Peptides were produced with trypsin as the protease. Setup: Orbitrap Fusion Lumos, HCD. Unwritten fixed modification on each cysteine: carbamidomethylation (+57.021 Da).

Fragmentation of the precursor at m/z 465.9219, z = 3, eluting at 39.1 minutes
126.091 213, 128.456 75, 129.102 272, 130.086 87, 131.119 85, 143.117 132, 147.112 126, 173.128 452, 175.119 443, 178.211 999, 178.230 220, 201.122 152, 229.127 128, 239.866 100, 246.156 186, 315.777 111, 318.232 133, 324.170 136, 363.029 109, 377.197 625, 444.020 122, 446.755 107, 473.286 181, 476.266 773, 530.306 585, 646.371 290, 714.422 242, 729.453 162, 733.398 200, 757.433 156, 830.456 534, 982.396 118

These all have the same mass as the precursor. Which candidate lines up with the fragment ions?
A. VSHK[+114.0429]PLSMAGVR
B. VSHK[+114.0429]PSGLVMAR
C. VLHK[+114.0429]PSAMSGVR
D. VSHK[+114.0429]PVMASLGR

Option B: VSHK[+114.0429]PSGLVMAR. How many b and y ions match? 4 for A, 8 for B, 1 for C and 4 for D.

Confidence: high
Ion assignments: {"y1": 175.119, "y2-NH3": 229.127, "y2": 246.156, "b3": 324.170, "y3": 377.197, "y4": 476.266, "y6": 646.371, "y7": 733.398, "y8": 830.456}